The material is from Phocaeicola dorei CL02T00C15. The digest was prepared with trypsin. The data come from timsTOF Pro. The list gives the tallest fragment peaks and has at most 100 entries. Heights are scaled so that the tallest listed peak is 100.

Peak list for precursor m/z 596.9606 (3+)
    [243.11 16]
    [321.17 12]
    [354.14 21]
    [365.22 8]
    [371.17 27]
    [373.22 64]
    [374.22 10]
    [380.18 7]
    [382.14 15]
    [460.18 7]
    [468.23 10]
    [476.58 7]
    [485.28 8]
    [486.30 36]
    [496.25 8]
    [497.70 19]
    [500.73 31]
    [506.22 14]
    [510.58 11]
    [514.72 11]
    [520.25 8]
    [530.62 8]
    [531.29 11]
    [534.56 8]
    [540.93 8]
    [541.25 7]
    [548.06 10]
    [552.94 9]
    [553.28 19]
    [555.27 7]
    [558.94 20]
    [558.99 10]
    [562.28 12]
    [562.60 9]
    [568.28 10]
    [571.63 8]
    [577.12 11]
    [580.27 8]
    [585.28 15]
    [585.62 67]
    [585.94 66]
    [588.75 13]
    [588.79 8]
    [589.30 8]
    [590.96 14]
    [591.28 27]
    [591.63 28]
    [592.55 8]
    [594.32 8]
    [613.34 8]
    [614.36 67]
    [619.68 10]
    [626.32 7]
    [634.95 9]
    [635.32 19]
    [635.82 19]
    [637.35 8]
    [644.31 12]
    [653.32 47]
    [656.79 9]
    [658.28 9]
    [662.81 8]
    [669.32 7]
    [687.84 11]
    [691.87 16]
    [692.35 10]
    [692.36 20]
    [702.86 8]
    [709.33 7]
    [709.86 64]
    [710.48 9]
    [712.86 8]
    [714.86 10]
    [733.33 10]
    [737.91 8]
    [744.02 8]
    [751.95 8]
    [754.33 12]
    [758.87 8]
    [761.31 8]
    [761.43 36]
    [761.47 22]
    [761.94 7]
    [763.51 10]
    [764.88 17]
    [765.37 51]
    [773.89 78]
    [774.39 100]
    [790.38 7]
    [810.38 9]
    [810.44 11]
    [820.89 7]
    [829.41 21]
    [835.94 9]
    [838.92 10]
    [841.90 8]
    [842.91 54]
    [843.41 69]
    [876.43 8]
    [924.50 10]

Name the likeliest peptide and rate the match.
NQQLEDHYFGAIPTR
Estimated probability: 99%
Competing matches: n/a

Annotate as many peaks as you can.
b2 = 243.11; b3-NH3 = 354.14; b3 = 371.17; y3 = 373.22; y4 = 486.30; b8-NH3 2+ = 506.22; b8 2+ = 514.72; y9 2+ = 531.29; y14 3+ = 558.94; y10-NH3 2+ = 580.27; y10 2+ = 588.79; parent-H2O 3+ = 590.96; parent-NH3 3+ = 591.28; y6 = 614.36; y11-H2O 2+ = 644.31; y11 2+ = 653.32; y12 2+ = 709.86; y7 = 761.43; y13-H2O 2+ = 764.88; y13-NH3 2+ = 765.37; y13 2+ = 773.89; y13 2+ isotope = 774.39; y14-NH3 2+ = 829.41; y8 = 924.50